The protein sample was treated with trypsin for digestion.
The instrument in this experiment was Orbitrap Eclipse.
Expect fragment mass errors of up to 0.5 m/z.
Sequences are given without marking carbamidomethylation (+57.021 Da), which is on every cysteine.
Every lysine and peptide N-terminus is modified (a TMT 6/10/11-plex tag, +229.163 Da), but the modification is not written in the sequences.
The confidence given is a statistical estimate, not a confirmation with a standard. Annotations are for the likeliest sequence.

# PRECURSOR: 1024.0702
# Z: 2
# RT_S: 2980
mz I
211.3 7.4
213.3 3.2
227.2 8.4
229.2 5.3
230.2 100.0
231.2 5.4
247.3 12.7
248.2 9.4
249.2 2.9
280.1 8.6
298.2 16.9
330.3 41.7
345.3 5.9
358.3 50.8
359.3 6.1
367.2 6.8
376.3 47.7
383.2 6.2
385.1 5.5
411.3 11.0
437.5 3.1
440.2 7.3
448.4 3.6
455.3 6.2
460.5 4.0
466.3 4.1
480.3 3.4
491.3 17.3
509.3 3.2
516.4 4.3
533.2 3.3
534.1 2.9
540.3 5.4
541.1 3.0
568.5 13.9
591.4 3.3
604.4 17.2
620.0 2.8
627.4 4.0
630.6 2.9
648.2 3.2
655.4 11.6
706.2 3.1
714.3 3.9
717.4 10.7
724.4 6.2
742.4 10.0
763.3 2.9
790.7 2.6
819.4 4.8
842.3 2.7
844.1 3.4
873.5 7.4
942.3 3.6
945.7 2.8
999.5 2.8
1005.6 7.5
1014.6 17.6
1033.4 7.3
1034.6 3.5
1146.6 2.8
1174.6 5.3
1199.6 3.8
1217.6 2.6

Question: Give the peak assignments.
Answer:
y1+ +K: 376.3
y2+ +D: 491.3
y3+ +L: 604.4
y4+ +I: 717.4
y7+ +PSI: 1014.6
y8+ +C: 1174.6
b1+ +Q: 358.3
b2+ +P: 455.3
b3+ +L: 568.5
b4+ +S: 655.4
b5+ +S: 742.4
b6+ +M: 873.5
b7+ +C: 1033.4
b9+ +PS: 1217.6
b5-H2O+: 724.4
b9-H2O+: 1199.6
a1+: 330.3
a3+: 540.3
a4+: 627.4
b7+ isotope: 1034.6

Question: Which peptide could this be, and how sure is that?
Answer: QPLSSMCPSIILDK
Est. probability: 99%

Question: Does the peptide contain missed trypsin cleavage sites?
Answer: Zero missed sites.

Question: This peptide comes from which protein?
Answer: Glutathione hydrolase 1 proenzyme (Ggt1, Q60928), residues 447 to 460.